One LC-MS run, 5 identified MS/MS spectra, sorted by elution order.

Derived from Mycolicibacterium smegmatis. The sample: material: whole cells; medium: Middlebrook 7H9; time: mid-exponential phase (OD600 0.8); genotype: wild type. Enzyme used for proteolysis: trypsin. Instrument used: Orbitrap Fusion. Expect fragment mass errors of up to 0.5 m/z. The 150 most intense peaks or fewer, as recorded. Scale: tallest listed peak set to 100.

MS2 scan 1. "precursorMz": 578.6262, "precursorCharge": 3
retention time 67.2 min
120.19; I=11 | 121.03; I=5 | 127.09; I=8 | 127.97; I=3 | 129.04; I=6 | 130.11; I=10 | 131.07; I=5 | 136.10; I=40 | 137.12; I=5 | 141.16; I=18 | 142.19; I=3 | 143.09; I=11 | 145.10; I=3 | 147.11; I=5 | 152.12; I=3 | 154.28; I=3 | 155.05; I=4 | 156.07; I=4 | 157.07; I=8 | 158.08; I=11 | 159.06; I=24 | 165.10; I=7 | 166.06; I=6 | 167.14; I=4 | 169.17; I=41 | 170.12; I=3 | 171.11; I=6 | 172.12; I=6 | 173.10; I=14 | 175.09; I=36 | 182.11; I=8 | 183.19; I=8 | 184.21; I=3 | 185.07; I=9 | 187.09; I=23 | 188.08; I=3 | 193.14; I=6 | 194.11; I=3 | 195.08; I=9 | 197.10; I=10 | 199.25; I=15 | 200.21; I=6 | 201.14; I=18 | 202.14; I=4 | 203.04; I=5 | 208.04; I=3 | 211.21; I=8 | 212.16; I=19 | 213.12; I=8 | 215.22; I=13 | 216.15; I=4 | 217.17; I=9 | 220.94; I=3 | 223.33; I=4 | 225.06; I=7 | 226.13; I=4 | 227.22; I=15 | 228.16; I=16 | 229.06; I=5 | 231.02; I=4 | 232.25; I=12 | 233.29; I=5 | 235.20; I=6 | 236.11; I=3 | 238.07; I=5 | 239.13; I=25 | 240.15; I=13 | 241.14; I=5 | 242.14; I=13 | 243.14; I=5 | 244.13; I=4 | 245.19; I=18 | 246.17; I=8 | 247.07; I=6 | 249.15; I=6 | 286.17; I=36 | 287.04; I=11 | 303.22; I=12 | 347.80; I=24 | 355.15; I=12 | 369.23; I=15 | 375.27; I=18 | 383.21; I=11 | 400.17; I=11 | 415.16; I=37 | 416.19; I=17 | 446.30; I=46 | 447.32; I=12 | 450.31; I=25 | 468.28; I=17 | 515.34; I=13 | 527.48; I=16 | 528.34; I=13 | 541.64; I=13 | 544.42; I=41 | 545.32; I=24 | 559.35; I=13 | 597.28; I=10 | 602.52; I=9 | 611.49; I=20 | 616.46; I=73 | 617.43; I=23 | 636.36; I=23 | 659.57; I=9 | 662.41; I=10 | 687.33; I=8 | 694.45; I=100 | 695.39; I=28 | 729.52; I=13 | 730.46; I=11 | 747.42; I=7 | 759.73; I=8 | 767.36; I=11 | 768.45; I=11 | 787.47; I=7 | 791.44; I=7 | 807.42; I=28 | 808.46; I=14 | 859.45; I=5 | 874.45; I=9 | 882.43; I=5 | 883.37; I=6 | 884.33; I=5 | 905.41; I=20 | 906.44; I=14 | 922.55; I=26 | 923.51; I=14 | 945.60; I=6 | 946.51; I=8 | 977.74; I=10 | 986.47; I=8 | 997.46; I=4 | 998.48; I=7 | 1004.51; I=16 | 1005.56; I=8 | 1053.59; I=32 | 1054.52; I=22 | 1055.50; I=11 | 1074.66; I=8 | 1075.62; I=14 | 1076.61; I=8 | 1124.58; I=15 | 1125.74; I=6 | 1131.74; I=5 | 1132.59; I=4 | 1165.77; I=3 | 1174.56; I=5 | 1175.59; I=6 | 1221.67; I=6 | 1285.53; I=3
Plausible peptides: {"GDILNPAMDLPEVHGR": "99%"}
Fragment assignments: a2 at 145.10 | b2-H2O at 155.05 | b2 at 173.10 | y1 at 175.09 | y2 at 232.25 | b3 at 286.17 | y3 at 369.23 | y12+++ at 446.30 | y4-H2O at 450.31 | y4 at 468.28 | y9++ at 527.48 | y5 at 597.28 | y11++ at 611.49 | y6 at 694.45 | y6 M+1 at 695.39 | y7 at 807.42 | y7 M+1 at 808.46 | y8 at 922.55 | y8 M+1 at 923.51 | y9 at 1053.59 | y9 M+1 at 1054.52 | y10 at 1124.58 | y10 M+1 at 1125.74 | y11 at 1221.67

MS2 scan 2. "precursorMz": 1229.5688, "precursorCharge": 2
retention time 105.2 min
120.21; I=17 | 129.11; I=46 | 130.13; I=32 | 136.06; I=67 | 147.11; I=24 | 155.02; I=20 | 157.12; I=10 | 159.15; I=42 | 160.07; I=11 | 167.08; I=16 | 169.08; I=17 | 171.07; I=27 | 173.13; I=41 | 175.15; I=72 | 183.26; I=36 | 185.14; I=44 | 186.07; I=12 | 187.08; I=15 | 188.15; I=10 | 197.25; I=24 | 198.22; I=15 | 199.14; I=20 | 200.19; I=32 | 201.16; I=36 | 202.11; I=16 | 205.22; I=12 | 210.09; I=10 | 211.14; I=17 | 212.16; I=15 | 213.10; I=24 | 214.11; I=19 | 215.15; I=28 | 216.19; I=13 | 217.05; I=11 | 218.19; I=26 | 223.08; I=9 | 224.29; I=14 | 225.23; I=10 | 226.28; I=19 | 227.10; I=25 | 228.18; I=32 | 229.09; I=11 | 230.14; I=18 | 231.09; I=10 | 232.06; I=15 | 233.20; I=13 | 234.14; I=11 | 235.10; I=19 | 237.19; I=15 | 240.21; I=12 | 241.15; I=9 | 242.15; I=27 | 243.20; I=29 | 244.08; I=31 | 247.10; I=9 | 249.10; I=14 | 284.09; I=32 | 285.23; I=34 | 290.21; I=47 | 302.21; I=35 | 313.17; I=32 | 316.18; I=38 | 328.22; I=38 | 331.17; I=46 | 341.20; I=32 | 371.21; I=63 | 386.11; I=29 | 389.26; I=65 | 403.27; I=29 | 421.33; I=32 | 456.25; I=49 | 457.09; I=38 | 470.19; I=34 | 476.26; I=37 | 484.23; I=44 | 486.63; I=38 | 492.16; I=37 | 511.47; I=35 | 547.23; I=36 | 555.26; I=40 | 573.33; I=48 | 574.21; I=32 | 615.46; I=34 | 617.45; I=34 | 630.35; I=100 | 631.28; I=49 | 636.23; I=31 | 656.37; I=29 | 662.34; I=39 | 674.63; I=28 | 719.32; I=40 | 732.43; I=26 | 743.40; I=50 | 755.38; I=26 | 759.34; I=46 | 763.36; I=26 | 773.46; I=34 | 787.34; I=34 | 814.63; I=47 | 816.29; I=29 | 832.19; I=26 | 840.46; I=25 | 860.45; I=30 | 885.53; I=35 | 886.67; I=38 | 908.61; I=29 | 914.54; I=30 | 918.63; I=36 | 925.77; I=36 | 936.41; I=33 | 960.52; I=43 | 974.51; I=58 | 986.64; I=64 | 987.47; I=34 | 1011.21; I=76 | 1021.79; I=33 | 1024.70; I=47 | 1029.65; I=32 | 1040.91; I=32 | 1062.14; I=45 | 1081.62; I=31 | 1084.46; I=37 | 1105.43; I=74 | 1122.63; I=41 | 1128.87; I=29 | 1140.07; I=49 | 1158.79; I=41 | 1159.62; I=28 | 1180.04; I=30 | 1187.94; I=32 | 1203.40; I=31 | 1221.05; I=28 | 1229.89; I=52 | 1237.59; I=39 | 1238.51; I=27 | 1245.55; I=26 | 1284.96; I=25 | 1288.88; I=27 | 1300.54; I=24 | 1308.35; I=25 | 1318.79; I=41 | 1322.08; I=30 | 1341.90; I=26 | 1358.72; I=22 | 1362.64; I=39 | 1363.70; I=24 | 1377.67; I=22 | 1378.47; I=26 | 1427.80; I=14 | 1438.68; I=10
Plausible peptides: {"SDGAYANASNQDMFTAALGGLIDR": "90%"}
Fragment assignments: Imm-F at 120.21 | Imm-Y at 136.06 | y1-H2O at 157.12 | y1 or a2 at 175.15 | b2-H2O at 185.14 | a3 at 232.06 | b3-H2O at 242.15 | y2 at 290.21 | b4-H2O at 313.17 | b4 at 331.17 | y3 at 403.27 | b5-H2O at 476.26 | b6-H2O at 547.23 | y5 at 573.33 | y6 at 630.35 | y6 M+1 at 631.28 | y7 at 743.40 | y8 at 814.63 | y9 at 885.53 | y10 at 986.64 | y10 M+1 at 987.47

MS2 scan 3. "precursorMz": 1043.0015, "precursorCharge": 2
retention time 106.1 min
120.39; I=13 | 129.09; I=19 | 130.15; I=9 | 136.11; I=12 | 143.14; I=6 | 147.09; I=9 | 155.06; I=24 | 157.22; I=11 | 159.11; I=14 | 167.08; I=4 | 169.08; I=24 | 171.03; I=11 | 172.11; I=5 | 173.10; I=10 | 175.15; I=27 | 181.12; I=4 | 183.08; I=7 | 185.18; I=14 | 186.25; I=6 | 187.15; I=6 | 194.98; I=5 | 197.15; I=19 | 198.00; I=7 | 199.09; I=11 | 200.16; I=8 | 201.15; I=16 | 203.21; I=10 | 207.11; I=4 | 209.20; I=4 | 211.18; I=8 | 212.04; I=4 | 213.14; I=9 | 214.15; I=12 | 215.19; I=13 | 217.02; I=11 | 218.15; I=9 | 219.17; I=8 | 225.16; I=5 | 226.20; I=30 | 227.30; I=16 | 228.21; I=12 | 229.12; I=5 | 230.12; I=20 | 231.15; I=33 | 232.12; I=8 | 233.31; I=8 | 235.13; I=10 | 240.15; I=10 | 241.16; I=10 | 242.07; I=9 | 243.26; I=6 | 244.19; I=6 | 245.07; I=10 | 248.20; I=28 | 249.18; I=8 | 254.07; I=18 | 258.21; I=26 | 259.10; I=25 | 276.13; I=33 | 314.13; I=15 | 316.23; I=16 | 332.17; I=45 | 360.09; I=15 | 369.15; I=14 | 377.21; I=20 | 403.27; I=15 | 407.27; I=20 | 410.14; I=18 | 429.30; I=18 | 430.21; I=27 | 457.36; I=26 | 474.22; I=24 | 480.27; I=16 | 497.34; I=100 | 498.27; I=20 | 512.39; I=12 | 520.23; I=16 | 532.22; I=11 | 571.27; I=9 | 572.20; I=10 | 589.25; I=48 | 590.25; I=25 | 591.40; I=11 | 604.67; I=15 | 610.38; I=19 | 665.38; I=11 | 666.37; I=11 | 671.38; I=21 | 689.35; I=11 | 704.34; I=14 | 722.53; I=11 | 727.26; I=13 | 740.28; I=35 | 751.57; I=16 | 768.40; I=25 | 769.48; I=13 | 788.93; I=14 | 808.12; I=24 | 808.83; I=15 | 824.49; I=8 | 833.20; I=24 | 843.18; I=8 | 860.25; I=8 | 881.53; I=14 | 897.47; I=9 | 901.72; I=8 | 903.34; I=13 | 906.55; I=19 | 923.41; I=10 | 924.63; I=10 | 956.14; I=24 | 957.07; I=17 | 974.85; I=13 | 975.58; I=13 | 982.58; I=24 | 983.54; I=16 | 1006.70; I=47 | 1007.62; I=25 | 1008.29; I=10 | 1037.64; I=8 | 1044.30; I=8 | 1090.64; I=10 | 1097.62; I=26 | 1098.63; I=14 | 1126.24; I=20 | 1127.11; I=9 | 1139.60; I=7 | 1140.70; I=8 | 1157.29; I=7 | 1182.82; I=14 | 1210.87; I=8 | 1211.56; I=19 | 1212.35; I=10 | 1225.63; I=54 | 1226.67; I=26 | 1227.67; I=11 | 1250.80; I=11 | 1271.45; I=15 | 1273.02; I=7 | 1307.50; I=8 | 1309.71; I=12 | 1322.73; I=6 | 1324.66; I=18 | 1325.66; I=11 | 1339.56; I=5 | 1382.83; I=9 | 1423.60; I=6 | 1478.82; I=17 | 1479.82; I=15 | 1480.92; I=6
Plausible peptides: {"QFTDDPGVQDTLTFLMTR": "99%"}
Fragment assignments: y1 at 175.15 | a2 at 248.20 | y2-H2O or b2-H2O at 258.21 | y2 or b2 at 276.13 | b3-NH3 at 360.09 | b3 at 377.21 | y3 at 407.27 | b4-H2O at 474.22 | y4 at 520.23 | b5-H2O at 589.25 | b6 at 704.34 | y13++ at 740.28 | y6 at 768.40 | y6 M+1 at 769.48 | b8 at 860.25 | y7 at 881.53 | y8 at 982.58 | y8 M+1 at 983.54 | y9 at 1097.62 | y9 M+1 at 1098.63 | y10 at 1225.63 | y10 M+1 at 1226.67 | y11 at 1324.66 | y11 M+1 at 1325.66 | y13 at 1478.82 | y13 M+1 at 1479.82

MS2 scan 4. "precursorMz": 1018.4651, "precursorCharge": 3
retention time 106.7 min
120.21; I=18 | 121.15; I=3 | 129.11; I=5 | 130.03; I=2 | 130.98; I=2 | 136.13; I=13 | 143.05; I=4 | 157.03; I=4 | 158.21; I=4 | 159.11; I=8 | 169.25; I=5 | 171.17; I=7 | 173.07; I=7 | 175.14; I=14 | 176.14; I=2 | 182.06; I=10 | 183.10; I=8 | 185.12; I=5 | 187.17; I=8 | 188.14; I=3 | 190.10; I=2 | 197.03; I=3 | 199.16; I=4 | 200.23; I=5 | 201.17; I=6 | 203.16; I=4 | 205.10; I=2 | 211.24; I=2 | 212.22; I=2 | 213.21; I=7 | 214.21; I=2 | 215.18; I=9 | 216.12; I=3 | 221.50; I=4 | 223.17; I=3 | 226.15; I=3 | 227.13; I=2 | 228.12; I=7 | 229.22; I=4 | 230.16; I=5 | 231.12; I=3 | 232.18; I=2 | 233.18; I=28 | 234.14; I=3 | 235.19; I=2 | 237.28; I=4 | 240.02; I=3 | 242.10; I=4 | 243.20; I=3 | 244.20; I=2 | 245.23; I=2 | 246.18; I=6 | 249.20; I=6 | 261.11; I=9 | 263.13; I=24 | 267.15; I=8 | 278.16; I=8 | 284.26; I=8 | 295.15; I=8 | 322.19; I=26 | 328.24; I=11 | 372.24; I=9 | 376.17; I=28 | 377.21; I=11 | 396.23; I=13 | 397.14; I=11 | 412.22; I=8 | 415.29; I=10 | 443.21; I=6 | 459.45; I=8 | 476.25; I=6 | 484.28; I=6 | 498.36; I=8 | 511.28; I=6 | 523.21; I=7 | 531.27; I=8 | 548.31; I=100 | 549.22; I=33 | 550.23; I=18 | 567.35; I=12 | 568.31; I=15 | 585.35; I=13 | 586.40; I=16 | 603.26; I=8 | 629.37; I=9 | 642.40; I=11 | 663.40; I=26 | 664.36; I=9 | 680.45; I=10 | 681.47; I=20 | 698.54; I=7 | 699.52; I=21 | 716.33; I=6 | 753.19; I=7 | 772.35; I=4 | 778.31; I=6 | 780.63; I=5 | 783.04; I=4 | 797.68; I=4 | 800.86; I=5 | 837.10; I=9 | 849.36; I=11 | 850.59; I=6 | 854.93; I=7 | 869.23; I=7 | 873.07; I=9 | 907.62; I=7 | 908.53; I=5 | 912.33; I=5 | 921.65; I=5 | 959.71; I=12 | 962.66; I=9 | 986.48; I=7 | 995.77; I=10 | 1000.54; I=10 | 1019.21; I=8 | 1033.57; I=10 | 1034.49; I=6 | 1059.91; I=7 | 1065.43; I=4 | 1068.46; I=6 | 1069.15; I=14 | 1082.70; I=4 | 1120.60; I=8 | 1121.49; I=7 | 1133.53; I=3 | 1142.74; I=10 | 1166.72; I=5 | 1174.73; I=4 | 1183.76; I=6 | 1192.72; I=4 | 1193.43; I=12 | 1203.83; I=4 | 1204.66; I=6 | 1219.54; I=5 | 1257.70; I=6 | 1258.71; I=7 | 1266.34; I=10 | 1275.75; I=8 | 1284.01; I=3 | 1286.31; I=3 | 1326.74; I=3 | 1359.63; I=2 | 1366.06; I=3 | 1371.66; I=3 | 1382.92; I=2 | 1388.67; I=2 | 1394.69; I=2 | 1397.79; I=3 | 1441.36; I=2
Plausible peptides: {"FLDM(+15.99)FTFFASSALGMNHSALADDPEFR": "99%"}
Fragment assignments: y1 at 175.14 | a2 at 233.18 | b2 at 261.11 | y2 at 322.19 | b3 at 376.17 | b4 at 523.21 | y4-NH3 at 531.27 | y4 at 548.31 | y4 M+1 at 549.22 | y11++ at 629.37 | y5 at 663.40 | y5 M+1 at 664.36 | y6 at 778.31 | y15++ at 837.10 | y7 at 849.36 | y18++ at 959.71 | y9 at 1033.57 | y9 M+1 at 1034.49 | b8 at 1065.43 | y20++ at 1068.46 | y10 at 1120.60 | y23++ at 1266.34 | y12 at 1371.66

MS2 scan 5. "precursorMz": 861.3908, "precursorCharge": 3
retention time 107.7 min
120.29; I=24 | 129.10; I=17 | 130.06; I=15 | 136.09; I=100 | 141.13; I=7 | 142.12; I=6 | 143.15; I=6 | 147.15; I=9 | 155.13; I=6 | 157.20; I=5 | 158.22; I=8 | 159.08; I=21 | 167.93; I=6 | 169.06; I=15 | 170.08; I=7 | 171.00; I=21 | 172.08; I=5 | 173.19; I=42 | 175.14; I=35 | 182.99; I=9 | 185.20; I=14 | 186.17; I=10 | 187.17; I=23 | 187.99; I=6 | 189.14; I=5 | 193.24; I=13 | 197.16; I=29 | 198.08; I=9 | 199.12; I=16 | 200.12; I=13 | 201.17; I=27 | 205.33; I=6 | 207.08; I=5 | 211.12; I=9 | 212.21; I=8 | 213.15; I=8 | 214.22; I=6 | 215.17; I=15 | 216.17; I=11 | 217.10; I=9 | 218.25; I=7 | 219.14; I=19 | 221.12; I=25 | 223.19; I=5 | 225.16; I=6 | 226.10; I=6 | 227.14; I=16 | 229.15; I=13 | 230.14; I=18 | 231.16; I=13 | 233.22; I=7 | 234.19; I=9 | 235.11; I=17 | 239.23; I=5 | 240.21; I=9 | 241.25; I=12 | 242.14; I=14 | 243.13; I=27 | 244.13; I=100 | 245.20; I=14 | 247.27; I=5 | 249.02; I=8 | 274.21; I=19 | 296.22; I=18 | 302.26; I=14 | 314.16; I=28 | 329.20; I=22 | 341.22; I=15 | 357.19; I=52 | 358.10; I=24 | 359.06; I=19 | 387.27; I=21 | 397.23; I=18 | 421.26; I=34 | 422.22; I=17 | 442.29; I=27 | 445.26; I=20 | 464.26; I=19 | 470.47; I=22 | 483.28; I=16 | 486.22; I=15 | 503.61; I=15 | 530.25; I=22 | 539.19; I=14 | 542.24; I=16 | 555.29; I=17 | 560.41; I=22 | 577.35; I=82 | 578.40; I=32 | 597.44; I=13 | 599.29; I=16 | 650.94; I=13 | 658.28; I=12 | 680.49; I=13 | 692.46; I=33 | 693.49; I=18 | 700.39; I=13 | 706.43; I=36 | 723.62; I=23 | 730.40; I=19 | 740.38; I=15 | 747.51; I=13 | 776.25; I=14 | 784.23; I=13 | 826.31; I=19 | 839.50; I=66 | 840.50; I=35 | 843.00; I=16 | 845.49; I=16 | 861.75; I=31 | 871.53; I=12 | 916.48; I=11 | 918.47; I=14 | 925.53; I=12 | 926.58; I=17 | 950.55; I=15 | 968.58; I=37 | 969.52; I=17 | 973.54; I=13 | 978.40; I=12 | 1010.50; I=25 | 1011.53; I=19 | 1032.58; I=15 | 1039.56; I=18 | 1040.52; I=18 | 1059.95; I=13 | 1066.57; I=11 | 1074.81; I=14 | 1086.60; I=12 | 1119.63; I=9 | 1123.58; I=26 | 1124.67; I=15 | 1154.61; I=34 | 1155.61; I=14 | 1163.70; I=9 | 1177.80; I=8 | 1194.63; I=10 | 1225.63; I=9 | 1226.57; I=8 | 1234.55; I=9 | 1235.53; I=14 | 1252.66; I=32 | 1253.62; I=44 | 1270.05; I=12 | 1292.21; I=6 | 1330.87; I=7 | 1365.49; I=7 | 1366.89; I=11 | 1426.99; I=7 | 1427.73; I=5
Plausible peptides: {"LGLPTDMDYMGYADAEFDGVFVR": "99%"}
Fragment assignments: Imm-Y at 136.09 | a2 at 143.15 | y1-H2O at 157.20 | y1 at 175.14 | y2 at 274.21 | y3 at 421.26 | y5-NH3 at 560.41 | y5 at 577.35 | y5 M+1 at 578.40 | b6 at 597.44 | y6 at 692.46 | y6 M+1 at 693.49 | a7 at 700.39 | y13++ at 723.62 | y7 at 839.50 | y7 M+1 at 840.50 | y8-H2O at 950.55 | y8 at 968.58 | y8 M+1 at 969.52 | y9 at 1039.56 | y10 at 1154.61 | y10 M+1 at 1155.61 | b11 at 1194.63 | y11 at 1225.63 | y11 M+1 at 1226.57 | y13-H2O at 1427.73